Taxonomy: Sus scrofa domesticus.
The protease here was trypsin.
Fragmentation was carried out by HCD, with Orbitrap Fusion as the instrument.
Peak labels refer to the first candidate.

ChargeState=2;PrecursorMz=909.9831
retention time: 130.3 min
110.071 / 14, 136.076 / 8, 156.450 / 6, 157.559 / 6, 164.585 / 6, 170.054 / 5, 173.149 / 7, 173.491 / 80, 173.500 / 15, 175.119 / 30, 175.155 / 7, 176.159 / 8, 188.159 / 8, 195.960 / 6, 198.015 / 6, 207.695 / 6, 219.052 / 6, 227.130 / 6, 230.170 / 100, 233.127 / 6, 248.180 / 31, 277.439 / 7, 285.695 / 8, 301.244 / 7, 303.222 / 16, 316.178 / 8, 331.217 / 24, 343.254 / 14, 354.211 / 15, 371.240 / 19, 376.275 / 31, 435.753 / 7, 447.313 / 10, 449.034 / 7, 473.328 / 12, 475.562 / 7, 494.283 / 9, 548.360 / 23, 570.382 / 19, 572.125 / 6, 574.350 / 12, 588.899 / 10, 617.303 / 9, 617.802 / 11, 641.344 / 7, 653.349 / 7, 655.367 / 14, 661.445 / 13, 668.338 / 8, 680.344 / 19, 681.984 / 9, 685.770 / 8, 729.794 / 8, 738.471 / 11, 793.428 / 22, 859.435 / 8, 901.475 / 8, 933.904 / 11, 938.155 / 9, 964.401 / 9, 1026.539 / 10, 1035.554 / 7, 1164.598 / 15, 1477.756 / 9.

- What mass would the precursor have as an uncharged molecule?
  1817.952 Da, found by subtracting 1.00728 from the m/z and multiplying the difference by 2.

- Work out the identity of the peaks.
  175.12 y1+
371.24 y3+
655.37 y5+
1026.54 y8+
331.22 b1+
494.28 b2+
680.34 b4+
793.43 b5+
1035.55 b7+
1164.60 b8+
354.21 y3-NH3+
303.22 a1+
901.48 p-NH3++
110.07 imm. H
136.08 imm. Y
230.17 cleaved tag

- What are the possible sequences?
  [TMT6plex]-TYGEILEEFHPVR [secure]